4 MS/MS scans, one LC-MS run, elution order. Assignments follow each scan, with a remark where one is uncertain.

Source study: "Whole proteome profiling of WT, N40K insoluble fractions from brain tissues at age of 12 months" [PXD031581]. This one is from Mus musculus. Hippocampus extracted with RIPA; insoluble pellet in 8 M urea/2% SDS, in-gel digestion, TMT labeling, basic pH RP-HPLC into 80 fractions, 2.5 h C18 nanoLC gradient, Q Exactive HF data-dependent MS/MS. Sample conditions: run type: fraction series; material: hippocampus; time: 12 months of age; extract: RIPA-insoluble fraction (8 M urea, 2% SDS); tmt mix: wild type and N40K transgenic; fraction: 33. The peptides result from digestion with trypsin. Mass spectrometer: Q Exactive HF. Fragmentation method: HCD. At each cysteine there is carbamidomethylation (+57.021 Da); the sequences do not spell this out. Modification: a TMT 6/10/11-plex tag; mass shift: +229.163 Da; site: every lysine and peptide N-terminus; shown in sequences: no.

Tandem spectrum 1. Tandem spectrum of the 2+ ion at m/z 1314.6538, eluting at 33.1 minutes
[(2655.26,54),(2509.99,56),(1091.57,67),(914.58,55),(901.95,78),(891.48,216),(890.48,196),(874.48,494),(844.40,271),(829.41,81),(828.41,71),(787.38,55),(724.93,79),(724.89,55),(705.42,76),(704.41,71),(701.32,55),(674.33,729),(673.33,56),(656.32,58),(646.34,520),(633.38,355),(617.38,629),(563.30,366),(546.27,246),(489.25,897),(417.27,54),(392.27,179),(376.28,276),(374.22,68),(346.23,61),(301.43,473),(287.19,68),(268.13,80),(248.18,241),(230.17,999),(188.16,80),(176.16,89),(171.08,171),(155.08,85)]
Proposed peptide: GSDGQP[+15.9949]GPP[+15.9949]GPP[+15.9949]GTAGFP[+15.9949]GSP[+15.9949]GAK
Match probability: 30%
Alternative assignments: none
Annotation:
[(2655.26,54) ?,(2509.99,56) ?,(1091.57,67) ?,(914.58,55) ?,(901.95,78) ?,(891.48,216) ?,(890.48,196) ?,(874.48,494) y7,(844.40,271) b7,(829.41,81) ?,(828.41,71) ?,(787.38,55) b6,(724.93,79) ?,(724.89,55) ?,(705.42,76) ?,(704.41,71) y5,(701.32,55) ?,(674.33,729) b5,(673.33,56) ?,(656.32,58) b5-H2O,(646.34,520) a5,(633.38,355) ?,(617.38,629) y4,(563.30,366) ?,(546.27,246) b4,(489.25,897) b3,(417.27,54) ?,(392.27,179) ?,(376.28,276) y1,(374.22,68) b2,(346.23,61) a2,(301.43,473) ?,(287.19,68) b1,(268.13,80) int P[+15.9949]GP,(248.18,241) ?,(230.17,999) intact tag,(188.16,80) ?,(176.16,89) ?,(171.08,171) int P[+15.9949]G,(155.08,85) int GP]

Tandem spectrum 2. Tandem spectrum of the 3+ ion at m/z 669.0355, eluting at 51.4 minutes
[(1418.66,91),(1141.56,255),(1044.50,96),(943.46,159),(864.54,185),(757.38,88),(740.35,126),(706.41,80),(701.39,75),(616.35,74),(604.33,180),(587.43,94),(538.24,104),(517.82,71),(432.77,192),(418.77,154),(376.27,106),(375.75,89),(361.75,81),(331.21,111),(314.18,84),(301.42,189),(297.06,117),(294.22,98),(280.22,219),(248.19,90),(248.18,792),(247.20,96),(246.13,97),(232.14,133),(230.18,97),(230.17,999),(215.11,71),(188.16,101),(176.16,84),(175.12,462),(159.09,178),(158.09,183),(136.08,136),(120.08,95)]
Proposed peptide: KYNPTWH[+15.9949]CIVGR
Match probability: 70%
Alternative assignments: none
Annotation:
[(1418.66,91) y11,(1141.56,255) y9,(1044.50,96) y8,(943.46,159) y7,(864.54,185) b3,(757.38,88) y6,(740.35,126) y6-NH3,(706.41,80) ?,(701.39,75) b7^2+,(616.35,74) b6-NH3^2+,(604.33,180) y5,(587.43,94) b1,(538.24,104) int PTWH[+15.9949],(517.82,71) ?,(432.77,192) b3^2+,(418.77,154) ?,(376.27,106) ?,(375.75,89) b2^2+,(361.75,81) ?,(331.21,111) y3,(314.18,84) y3-NH3,(301.42,189) ?,(297.06,117) ?,(294.22,98) b1^2+,(280.22,219) ?,(248.19,90) ?,(248.18,792) ?,(247.20,96) ?,(246.13,97) ?,(232.14,133) y2,(230.18,97) ?,(230.17,999) intact tag,(215.11,71) y2-NH3,(188.16,101) ?,(176.16,84) ?,(175.12,462) y1,(159.09,178) Imm-W,(158.09,183) y1-NH3,(136.08,136) Imm-Y,(120.08,95) ?]

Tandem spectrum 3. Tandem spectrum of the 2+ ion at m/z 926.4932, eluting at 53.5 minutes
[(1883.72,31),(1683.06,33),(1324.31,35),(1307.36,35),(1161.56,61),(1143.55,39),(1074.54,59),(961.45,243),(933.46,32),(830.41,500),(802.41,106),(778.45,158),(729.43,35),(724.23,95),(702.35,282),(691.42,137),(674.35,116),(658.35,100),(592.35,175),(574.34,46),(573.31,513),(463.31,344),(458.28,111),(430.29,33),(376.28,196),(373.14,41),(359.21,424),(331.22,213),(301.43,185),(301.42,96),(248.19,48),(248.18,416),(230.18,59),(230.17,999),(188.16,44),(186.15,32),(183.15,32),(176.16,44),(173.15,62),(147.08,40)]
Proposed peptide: EVDEQMLSVQ[+0.9840]SK
Match probability: 99%
Alternative assignments: none
Annotation:
[(1883.72,31) ?,(1683.06,33) ?,(1324.31,35) ?,(1307.36,35) ?,(1161.56,61) b8,(1143.55,39) b8-H2O,(1074.54,59) b7,(961.45,243) b6,(933.46,32) a6,(830.41,500) b5,(802.41,106) a5,(778.45,158) y5,(729.43,35) ?,(724.23,95) ?,(702.35,282) b4,(691.42,137) y4,(674.35,116) a4,(658.35,100) ?,(592.35,175) y3,(574.34,46) y3-H2O,(573.31,513) b3,(463.31,344) y2,(458.28,111) b2,(430.29,33) a2,(376.28,196) y1,(373.14,41) int DEQ,(359.21,424) b1,(331.22,213) a1,(301.43,185) ?,(301.42,96) ?,(248.19,48) ?,(248.18,416) ?,(230.18,59) ?,(230.17,999) intact tag,(188.16,44) ?,(186.15,32) ?,(183.15,32) ?,(176.16,44) ?,(173.15,62) ?,(147.08,40) ?]

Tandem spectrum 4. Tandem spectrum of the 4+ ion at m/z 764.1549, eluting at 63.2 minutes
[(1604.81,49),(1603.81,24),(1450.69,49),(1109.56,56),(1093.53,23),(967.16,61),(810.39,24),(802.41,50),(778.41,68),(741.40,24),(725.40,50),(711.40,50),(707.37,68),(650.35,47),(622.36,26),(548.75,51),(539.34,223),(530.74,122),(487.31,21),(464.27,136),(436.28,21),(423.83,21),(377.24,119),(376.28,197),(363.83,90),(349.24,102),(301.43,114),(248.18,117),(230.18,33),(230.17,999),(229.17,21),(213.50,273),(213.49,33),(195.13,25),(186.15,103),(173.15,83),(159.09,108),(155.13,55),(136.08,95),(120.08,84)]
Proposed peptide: FSWGAEGQKPGFGYGGRASDYK picked at isotope +1
Match probability: 90%
Alternative assignments: none
Annotation:
[(1604.81,49) y13 isotope,(1603.81,24) y13,(1450.69,49) ?,(1109.56,56) ?,(1093.53,23) ?,(967.16,61) ?,(810.39,24) ?,(802.41,50) y13^2+,(778.41,68) b5,(741.40,24) y4,(725.40,50) b9^2+,(711.40,50) ?,(707.37,68) b4,(650.35,47) b3,(622.36,26) a3,(548.75,51) ?,(539.34,223) y2,(530.74,122) ?,(487.31,21) ?,(464.27,136) b2,(436.28,21) a2,(423.83,21) ?,(377.24,119) b1,(376.28,197) y1,(363.83,90) ?,(349.24,102) a1,(301.43,114) ?,(248.18,117) ?,(230.18,33) ?,(230.17,999) intact tag,(229.17,21) ?,(213.50,273) ?,(213.49,33) ?,(195.13,25) ?,(186.15,103) ?,(173.15,83) ?,(159.09,108) Imm-W,(155.13,55) ?,(136.08,95) Imm-Y,(120.08,84) Imm-F]